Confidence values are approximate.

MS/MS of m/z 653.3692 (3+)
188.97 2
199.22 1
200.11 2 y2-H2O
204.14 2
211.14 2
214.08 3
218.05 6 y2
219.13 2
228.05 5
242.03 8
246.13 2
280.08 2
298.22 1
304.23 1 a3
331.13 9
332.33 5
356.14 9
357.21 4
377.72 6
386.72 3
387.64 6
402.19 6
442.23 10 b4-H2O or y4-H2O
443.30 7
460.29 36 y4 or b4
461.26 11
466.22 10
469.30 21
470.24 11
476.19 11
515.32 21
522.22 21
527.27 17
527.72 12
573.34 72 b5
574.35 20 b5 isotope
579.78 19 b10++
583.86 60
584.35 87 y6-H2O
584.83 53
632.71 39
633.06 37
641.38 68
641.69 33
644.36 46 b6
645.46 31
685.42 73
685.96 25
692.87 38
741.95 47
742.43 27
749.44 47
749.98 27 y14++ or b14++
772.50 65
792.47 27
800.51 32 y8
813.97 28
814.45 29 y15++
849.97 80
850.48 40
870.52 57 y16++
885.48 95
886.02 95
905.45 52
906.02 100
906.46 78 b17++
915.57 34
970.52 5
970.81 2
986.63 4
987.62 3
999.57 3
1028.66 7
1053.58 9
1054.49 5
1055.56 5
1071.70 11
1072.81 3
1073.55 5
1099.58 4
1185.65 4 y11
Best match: MSLKLAEKEQVVAALQ[Deamidated]AK (0.95)
Chemical formula: C86H152N22O27S | Monoisotopic mass: 1957.0918 Da | Precursor error: -3.1 ppm | Bonds covered: 8 of 17 | From protein: Large ribosomal subunit protein uL10 (rplJ, A0A1E7YQY2) | Location: 1-18 | Taxon: Acidithiobacillus caldus

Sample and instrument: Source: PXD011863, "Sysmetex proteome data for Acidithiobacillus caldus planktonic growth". Source organism: Acidithiobacillus caldus. Recorded for this sample: material: planktonic cells. Protease used: trypsin. The data come from LTQ Orbitrap Elite. Fragment masses are of low resolution, good to about 0.5 m/z.